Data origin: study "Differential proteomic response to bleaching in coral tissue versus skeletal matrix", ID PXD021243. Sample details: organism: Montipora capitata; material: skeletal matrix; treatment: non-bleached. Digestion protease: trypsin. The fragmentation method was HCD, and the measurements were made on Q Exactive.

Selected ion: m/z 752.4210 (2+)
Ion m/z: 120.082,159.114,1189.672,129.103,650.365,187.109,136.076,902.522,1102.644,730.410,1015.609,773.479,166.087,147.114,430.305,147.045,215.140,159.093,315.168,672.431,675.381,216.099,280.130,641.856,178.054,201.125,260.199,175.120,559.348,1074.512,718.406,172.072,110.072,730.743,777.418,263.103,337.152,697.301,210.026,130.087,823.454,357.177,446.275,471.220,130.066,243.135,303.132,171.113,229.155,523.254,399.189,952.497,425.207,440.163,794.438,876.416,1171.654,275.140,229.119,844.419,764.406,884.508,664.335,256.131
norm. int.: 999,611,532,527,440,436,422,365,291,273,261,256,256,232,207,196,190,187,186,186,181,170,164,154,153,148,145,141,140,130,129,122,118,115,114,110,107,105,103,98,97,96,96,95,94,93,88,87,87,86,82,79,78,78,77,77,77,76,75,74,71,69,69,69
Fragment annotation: y1 at 147.114; y2 at 260.199; y4 at 430.305; y5 at 559.348; y6 at 672.431; y7 at 773.479; y8 at 902.522; y9 at 1015.609; y10 at 1102.644; y11 at 1189.672; b2 at 187.109; b3 at 315.168; y1-H2O at 129.103; y1-NH3 at 130.087; y8-H2O at 884.508; y11-H2O at 1171.654; y12-H2O++ at 650.365; b5-H2O at 471.220; a2 at 159.114; int. GL at 171.113; int. SL at 201.125; int. TL at 215.140; int. QS at 216.099; int. LE at 243.135; int. QSS at 303.132
ID: SVQSSLETLEGLLK, very strong, 99%
Modifications: none
Elemental formula: C65H114N16O24
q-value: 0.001
Neutral mass: 1502.827 Da